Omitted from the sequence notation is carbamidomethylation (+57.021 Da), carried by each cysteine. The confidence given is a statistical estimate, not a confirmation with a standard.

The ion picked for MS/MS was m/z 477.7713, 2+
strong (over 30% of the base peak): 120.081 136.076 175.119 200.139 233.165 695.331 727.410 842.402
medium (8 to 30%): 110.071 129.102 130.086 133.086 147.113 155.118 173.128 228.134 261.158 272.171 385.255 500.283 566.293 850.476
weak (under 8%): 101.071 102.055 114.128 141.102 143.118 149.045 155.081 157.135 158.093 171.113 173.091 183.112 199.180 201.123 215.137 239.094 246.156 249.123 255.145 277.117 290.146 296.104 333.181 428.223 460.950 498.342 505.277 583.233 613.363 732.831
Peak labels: y1 +R 175.119, y2 +P 272.171, y3 +L 385.255, y4 +D 500.283, y5 +L 613.363, y6 +N 727.410, b2 +NI 228.134, y1-NH3 158.093, y2-NH3 255.145, a2 200.139
Call: NINLDLPR
Est. probability: 0.99
Precursor error: -1.4 ppm; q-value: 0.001; Observed mass: 953.528 Da

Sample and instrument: The digesting enzyme was trypsin. These are HCD spectra acquired on Q Exactive HF.